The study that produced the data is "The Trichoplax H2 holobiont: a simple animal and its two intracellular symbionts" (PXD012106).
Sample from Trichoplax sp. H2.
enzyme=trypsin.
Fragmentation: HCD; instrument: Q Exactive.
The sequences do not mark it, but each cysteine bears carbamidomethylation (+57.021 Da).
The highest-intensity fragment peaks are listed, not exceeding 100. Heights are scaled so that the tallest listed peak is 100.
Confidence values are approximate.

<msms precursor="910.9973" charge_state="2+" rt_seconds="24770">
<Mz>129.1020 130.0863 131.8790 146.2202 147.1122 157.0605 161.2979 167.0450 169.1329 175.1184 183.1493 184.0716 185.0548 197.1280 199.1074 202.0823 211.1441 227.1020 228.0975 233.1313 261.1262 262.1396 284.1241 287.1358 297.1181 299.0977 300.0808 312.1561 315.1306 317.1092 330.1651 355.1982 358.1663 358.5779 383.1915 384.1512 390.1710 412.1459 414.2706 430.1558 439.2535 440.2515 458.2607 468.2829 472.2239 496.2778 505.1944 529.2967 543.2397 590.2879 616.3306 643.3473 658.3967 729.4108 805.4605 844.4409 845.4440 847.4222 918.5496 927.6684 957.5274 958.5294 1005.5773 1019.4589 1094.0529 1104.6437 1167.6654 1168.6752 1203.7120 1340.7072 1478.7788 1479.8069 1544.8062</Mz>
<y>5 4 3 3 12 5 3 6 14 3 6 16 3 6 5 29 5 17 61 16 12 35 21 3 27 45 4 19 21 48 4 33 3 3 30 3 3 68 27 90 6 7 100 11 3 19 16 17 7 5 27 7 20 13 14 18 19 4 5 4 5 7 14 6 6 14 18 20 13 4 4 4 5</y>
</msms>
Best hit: M[Oxidation]LEDLVVSLFPFPGIK (0.90)
Formula: C87H137N17O23S; Theoretical neutral mass: 1819.9794 Da; Precursor mass error: +0.4 ppm; Explained intensity: 16%; Protein: Signal peptidase complex subunit 1 (TRIADDRAFT_57735, B3S097); Position in protein: 1-16; Precursor neutral mass: 1819.980 Da; Order not shown by the fragments: M1-L2, P11-F12, P13-I15
Annotation: 129.1020 y1-18; 130.0863 y1-17; 147.1122 y1; 197.1280 b2-64; 233.1313 a2; 261.1262 b2; 390.1710 b3; 414.2706 y4; 505.1944 b4; 658.3967 y6; 805.4605 y7; 918.5496 y8; 1005.5773 y9; 1104.6437 y10; 1203.7120 y11